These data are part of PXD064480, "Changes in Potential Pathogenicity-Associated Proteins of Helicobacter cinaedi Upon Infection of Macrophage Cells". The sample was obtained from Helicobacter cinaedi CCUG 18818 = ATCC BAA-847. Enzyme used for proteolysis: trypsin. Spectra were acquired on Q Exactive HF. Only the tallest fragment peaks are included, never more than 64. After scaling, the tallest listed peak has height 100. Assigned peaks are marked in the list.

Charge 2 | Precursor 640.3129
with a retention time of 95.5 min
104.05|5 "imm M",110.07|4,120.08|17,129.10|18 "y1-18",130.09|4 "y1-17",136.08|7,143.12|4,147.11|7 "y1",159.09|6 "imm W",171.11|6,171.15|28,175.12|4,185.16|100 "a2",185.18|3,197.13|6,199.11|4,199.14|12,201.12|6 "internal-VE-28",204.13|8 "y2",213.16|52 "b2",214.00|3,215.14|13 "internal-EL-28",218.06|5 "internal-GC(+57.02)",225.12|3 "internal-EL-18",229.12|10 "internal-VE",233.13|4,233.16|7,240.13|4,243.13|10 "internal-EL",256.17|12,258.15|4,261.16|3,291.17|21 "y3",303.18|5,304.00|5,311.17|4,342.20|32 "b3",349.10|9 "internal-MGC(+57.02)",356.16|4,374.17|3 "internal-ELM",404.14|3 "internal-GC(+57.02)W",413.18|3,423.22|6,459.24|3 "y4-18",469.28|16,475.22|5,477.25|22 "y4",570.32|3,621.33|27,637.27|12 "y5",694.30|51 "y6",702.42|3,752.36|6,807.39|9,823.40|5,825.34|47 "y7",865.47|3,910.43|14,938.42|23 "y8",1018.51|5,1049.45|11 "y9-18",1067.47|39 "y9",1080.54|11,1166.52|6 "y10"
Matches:
1. LVELMGC(+57.02)WSGK (firm)
Mods: carbamidomethylation on C7
Elemental formula: C56H90N14O16S2
Intensity explained: 66%
Observed mass: 1278.611 Da
Order not shown by the fragments: none